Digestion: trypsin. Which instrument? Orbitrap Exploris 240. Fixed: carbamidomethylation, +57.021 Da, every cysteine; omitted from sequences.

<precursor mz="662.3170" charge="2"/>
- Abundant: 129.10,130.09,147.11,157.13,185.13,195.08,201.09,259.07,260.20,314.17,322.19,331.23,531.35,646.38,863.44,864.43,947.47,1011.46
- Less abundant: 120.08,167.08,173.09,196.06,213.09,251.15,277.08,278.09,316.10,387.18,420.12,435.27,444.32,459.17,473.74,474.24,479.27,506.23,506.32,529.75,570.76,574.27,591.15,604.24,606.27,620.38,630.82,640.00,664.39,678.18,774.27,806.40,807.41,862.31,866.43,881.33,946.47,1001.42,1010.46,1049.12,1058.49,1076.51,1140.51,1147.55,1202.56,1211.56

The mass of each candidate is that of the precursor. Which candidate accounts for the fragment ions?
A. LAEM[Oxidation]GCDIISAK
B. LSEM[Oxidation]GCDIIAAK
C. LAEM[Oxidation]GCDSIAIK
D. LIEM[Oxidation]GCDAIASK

LAEM[Oxidation]GCDSIAIK, candidate C. Matches among the b and y ions: 8 for A, 1 for B, 11 for C and 1 for D.

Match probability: 99%
Labelled peaks: 147.11: y1, 260.20: y2, 331.23: y3, 444.32: y4, 531.35: y5, 646.38: y6, 806.40: y7, 863.44: y8, 1010.46: y9, 185.13: b2, 314.17: b3, 129.10: y1-H2O, 130.09: y1-NH3, 946.47: y9-CH4SO, 862.31: b8-H2O, 157.13: a2, 173.09: internal-AE-CO, 201.09: internal-AE, 259.07: internal-EM[Oxidation]-H2O, 277.08: internal-EM[Oxidation], 387.18: internal-DSIA, 420.12: internal-GCDS